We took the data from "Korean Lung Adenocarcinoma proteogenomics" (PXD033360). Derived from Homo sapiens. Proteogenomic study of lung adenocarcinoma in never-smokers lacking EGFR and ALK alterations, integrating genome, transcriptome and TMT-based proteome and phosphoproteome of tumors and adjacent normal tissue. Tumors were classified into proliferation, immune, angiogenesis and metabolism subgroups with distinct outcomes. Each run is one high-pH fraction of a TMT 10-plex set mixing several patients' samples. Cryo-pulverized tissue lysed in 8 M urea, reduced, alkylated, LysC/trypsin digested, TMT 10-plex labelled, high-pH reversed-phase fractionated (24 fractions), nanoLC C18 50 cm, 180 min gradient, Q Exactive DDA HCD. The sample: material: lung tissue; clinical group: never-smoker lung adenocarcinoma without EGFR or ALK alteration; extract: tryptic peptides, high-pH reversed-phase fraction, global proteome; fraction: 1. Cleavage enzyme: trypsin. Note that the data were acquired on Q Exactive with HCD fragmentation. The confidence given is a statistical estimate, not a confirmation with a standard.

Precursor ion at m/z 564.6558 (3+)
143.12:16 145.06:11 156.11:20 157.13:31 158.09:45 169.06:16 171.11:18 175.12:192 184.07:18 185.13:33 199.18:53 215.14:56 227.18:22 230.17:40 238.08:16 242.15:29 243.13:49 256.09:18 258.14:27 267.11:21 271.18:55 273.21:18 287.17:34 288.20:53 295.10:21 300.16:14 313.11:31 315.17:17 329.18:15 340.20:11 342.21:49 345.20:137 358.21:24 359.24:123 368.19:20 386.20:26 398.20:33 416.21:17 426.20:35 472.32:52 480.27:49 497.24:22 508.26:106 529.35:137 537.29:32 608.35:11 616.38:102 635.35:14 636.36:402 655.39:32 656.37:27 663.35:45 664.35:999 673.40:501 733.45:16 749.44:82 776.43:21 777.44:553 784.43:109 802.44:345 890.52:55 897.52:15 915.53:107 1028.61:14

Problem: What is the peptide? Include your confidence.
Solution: (+229.16)-DYGVLLEGSGLALR
Reliability: 99%

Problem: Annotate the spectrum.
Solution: internal GL-CO = 143.12, internal GS = 145.06, internal LA-CO = 157.13, y(1)-NH3 = 158.09, internal GL = 171.11, y(1) = 175.12, internal LA = 185.13, internal LL-CO = 199.18, internal LE-CO = 215.14, internal LL = 227.18, intact tag = 230.17, internal GLA = 242.15, internal LE = 243.13, internal SGL = 258.14, y(2)-NH3 = 271.18, y(2) = 288.20, internal LEG = 300.16, internal GSGL = 315.17, internal SGLA = 329.18, y(3)-NH3 = 342.21, b(1) = 345.20, y(3) = 359.24, y(4) = 472.32, a(2) = 480.27, b(2) = 508.26, y(5) = 529.35, a(3) = 537.29, y(6) = 616.38, a(4) = 636.36, y(7)-H2O = 655.39, y(7)-NH3 = 656.37, b(4) = 664.35, y(7) = 673.40, a(5) = 749.44, b(5) = 777.44, y(8)-H2O = 784.43, y(8) = 802.44, b(6) = 890.52, y(9)-H2O = 897.52, y(9) = 915.53, y(10) = 1028.61

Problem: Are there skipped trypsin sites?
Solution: None were missed.

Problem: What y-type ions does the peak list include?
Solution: y1, y2, y3, y4, y5, y6, y7, y8, y9 and y10.